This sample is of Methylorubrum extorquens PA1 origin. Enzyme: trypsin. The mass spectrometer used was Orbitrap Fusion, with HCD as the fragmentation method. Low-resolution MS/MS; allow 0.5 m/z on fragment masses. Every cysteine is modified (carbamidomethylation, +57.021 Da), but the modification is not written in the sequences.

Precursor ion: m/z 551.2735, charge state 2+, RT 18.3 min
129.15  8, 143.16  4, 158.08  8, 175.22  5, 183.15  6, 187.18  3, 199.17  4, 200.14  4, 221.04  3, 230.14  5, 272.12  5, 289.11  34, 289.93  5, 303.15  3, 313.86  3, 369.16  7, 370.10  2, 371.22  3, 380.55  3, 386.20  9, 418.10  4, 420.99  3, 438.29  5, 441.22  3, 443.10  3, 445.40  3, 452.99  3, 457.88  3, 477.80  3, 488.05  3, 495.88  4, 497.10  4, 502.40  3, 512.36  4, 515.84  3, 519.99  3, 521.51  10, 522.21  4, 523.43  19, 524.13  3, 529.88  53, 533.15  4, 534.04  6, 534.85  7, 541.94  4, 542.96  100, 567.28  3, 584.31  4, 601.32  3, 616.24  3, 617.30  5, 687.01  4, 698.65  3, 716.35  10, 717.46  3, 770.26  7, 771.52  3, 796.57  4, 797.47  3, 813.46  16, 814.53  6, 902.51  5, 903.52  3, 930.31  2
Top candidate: [Carbamyl]-RADVVNDGGR
Certainty: fairly confident
Mods: carbamylation on the N-terminus | Calculated mass: 1100.5323 Da | Mass error: +0.1 ppm | Cleavages seen: 6 of 9 | Protein's organism: Methylorubrum extorquens | Order not fixed by the main ion series: A2-D3, N6-D7
Ion assignments: 158.08 (y1-NH3), 175.22 (y1), 200.14 (b1), 272.12 (y3-NH3), 289.11 (y3), 369.16 (b3-NH3), 370.10 (b3-NH3+i), 386.20 (b3), 567.28 (b5-NH3), 584.31 (b5), 617.30 (y6), 716.35 (y7), 717.46 (y7+i), 813.46 (b7), 902.51 (y9), 903.52 (y9+i)